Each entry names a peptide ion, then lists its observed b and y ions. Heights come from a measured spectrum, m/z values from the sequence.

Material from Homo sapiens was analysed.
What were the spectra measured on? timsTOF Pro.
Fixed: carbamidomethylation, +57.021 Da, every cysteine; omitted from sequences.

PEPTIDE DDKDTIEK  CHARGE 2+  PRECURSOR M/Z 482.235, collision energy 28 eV
<peaks>
848.436=381 "y7"
817.357=92 "b7"
733.409=160 "y6"
688.315=160 "b6"
605.314=999 "y5"
575.231=420 "b5"
490.287=701 "y4"
474.183=420 "b4"
359.156=442 "b3"
276.155=701 "y2"
231.061=648 "b2"
</peaks>

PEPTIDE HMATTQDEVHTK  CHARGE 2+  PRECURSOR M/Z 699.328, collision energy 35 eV
<peaks>
1260.589=285 "y11"
1129.548=130 "y10"
1058.511=272 "y9"
1013.436=480 "b9"
957.464=143 "y8"
914.367=285 "b8"
856.416=298 "y7"
728.357=714 "y6"
613.330=649 "y5"
484.288=143 "y4"
441.191=558 "b4"
385.219=856 "y3"
269.107=999 "b2"
</peaks>

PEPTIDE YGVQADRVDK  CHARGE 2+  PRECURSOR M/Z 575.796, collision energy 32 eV
<peaks>
1004.480=113 "b9"
987.522=264 "y9"
930.500=106 "y8"
889.453=178 "b8"
831.432=999 "y7"
790.384=240 "b7"
703.373=824 "y6"
634.283=29 "b6"
632.336=315 "y5"
519.256=183 "b5"
517.309=341 "y4"
448.219=259 "b4"
361.208=55 "y3"
320.160=60 "b3"
262.140=190 "y2"
221.092=187 "b2"
</peaks>

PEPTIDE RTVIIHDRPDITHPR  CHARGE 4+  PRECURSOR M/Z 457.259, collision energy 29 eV
<peaks>
991.543=306 "y8"
835.478=231 "b7"
835.460=406 "y14²⁺"
835.442=481 "y7"
738.389=287 "y6"
735.402=81 "y12²⁺"
720.452=406 "b6"
678.860=456 "y11²⁺"
658.875=312 "b11²⁺"
623.362=343 "y5"
622.318=668 "y10²⁺"
602.333=606 "b10²⁺"
583.393=481 "b5"
553.789=75 "y9²⁺"
510.278=262 "y4"
496.293=450 "b8²⁺"
496.275=331 "y8²⁺"
470.309=999 "b4"
418.243=512 "b7²⁺"
418.225=325 "y7²⁺"
409.231=493 "y3"
357.224=812 "b3"
272.172=219 "y2"
258.156=300 "b2"
</peaks>

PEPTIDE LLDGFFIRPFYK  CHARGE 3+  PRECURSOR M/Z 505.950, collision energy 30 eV
<peaks>
1289.668=283 "y10"
1174.641=388 "y9"
1117.619=261 "y8"
970.551=492 "y7"
823.482=395 "y6"
806.445=552 "b7"
710.398=328 "y5"
701.880=418 "y11²⁺"
693.361=336 "b6"
645.338=731 "y10²⁺"
587.824=507 "y9²⁺"
559.313=477 "y8²⁺"
554.297=999 "y4"
485.779=552 "y7²⁺"
457.245=201 "y3"
412.245=276 "y6²⁺"
310.176=298 "y2"
</peaks>

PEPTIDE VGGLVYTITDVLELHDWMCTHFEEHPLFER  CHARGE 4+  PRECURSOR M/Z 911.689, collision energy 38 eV
<peaks>
1473.820=57 "b14"
1421.142=138 "y22²⁺"
1313.104=304 "y20²⁺"
1207.028=75 "y18²⁺"
1203.579=57 "y9"
1152.556=253 "b20²⁺"
1085.965=253 "y16²⁺"
1056.511=63 "y8"
1017.435=212 "y15²⁺"
959.922=287 "y14²⁺"
927.468=86 "y7"
801.362=344 "y12²⁺"
798.426=207 "y6"
690.382=201 "b7"
670.823=69 "y10²⁺"
661.367=218 "y5"
602.293=253 "y9²⁺"
589.334=316 "b6"
426.271=368 "b5"
327.203=999 "b4"
214.119=207 "b3"
</peaks>

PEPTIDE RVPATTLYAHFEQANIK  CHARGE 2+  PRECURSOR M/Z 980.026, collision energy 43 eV
<peaks>
1257.674=621 "b11"
1110.605=594 "b10"
739.446=594 "b7"
702.378=297 "y6"
573.336=999 "y5"
525.314=972 "b5"
445.277=783 "y4"
</peaks>